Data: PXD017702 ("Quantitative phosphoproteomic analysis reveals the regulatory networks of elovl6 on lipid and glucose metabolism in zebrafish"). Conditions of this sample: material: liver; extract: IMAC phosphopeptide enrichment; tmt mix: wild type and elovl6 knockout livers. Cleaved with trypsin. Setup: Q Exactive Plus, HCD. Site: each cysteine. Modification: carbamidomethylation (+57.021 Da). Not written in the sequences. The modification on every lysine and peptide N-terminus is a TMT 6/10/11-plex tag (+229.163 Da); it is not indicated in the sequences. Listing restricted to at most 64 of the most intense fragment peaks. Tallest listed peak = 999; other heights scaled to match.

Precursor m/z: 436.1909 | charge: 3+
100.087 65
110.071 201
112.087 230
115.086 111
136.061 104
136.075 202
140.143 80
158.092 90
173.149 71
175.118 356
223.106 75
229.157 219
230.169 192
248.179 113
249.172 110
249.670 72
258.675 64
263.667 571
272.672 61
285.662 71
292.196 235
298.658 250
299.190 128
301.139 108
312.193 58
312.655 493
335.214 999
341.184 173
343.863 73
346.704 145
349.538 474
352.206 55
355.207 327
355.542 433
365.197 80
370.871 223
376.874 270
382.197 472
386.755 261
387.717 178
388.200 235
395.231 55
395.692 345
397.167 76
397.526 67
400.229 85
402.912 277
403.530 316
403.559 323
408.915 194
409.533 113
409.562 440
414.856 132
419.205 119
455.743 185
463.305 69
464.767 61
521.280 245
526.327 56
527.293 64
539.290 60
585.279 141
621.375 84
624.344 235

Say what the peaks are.
175.118  y1
419.205  y3
229.157  b2++
312.655  b3++
158.092  y1-NH3
355.207  y3-CH4SO
585.279  y5-H3PO4
526.327  b3-H3PO4
263.667  b3-H3PO4++
312.193  b4-H3PO4++
395.692  b5-H3PO4++
403.530  p-H3PO4+++
414.856  p-CH4SO+++
112.087  imm(R-NH3)
230.169  cleaved tag

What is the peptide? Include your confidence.
ARS[Phospho]PS[Phospho]PM[Oxidation]R
How sure: very high, 98%

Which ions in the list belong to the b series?
b2 and b3.

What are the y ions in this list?
y1 and y3.

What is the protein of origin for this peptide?
Calcium-regulated heat-stable protein 1 (carhsp1, A0A8M1PFD0), residues 49 to 56.

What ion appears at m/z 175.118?
What appears at m/z 175.118 is y1, namely the last residue (R), charge 1+.